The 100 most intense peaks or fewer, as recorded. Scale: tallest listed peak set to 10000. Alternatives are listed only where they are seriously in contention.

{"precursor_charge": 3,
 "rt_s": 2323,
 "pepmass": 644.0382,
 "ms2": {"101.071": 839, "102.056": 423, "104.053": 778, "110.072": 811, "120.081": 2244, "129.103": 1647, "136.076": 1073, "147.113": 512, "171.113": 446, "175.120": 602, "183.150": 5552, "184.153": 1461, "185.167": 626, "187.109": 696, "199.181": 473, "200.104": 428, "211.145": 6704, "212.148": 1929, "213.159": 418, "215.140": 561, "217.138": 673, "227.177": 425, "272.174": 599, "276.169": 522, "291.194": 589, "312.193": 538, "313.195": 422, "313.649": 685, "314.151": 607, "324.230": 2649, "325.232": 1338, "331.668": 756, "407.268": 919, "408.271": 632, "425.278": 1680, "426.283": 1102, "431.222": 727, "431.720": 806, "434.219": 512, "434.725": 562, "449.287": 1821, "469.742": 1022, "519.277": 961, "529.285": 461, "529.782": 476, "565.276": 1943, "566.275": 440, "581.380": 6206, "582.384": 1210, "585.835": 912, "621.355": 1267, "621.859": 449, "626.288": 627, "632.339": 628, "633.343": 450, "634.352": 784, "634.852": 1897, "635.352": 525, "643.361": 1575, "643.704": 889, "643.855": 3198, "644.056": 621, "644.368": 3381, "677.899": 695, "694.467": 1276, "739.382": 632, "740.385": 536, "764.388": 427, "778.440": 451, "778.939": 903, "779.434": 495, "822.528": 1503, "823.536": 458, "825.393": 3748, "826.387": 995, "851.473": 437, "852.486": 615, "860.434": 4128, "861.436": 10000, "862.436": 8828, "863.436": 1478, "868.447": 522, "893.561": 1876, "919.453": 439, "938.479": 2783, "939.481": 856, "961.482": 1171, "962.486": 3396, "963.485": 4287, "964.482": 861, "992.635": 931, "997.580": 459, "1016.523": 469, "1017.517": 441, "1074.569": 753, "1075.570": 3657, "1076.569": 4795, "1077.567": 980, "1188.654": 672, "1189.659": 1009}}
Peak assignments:
175.120: y1 +R
272.174: y2 +P
581.380: y5 +PVL
291.194: y5++
694.467: y6 +L
822.528: y7 +Q
893.561: y8 +A
992.635: y9 +V
565.276: b5
331.668: b6++ +P
825.393: b7 +Y
938.479: b8 +I
469.742: b8++
519.277: b9++ +V
407.268: internal PVLP
101.071: Imm-Q
102.056: Imm-E
110.072: Imm-H
136.076: Imm-Y
566.275: b5 M+1
582.384: y5 M+1
823.536: y7 M+1
939.481: b8 M+1
What it could be:
1. HNAELPYIVAQLPVLPR: firm
Modifications: none
Elemental formula: C90H144N24O23
Error: +4.7 ppm
Intensity explained: 22%
Bonds covered: 10 of 16
From protein: ABC transporter, periplasmic substrate-binding protein (DVU_2384, Q729G7)
Protein positions: 190-206
Species: Nitratidesulfovibrio vulgaris
Neutral mass: 1929.093 Da

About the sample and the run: Organisms in this study: Nitratidesulfovibrio vulgaris str. Hildenborough and Methanococcus maripaludis S2. The sample: material: whole cells; medium: CCMA medium, anaerobic, 37 °C; time: stationary phase. Digestion was done with trypsin. Acquisition details: instrument Orbitrap Exploris 480, fragmentation HCD.